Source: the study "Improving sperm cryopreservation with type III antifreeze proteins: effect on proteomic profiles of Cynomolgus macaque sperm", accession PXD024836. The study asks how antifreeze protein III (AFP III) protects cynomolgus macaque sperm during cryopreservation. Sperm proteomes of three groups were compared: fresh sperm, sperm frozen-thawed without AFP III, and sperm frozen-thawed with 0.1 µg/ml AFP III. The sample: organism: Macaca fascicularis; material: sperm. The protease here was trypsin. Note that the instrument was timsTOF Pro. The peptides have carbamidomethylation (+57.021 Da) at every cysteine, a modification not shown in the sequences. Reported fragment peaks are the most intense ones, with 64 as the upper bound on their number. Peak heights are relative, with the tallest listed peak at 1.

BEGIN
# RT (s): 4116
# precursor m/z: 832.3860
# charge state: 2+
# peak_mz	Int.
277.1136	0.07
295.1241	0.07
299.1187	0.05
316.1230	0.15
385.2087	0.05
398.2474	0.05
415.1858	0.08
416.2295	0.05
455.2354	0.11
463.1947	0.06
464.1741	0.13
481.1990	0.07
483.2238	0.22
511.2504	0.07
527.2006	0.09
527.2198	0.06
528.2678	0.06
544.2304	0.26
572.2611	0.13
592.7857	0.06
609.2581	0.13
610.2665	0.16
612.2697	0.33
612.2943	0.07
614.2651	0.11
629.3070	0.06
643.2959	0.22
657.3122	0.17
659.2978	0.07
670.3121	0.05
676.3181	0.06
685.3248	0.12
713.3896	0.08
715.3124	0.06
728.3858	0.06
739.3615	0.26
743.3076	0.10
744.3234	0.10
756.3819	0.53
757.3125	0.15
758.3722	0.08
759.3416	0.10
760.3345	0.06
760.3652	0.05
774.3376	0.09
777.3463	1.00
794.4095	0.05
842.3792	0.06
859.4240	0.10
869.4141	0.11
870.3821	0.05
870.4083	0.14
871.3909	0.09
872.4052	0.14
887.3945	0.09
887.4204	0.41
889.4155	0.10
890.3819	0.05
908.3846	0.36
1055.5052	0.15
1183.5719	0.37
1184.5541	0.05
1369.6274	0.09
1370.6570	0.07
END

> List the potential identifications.
#1 IAGTNAEVMPAQWEF (prob. 0.99)

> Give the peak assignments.
m/z 277.11: y2-H2O
m/z 295.12: y2
m/z 316.12: int WE
m/z 463.19: y3-H2O
m/z 481.20: y3
m/z 511.25: b6-NH3
m/z 528.27: b6
m/z 609.26: y4
m/z 612.27: int PAQWE
m/z 657.31: b7
m/z 728.39: a8
m/z 739.36: b8-NH3
m/z 756.38: b8
m/z 759.34: y6-H2O
m/z 777.35: y6
m/z 859.42: a9
m/z 869.41: b9-H2O
m/z 870.38: b9-NH3
m/z 887.42: b9
m/z 890.38: y7-H2O
m/z 908.38: y7
m/z 1055.51: b11
m/z 1183.57: b12
m/z 1369.63: b13

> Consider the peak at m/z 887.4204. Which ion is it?
That peak, m/z 887.4204, is b9: the first 9 residues (IAGTNAEVM), charge 1+.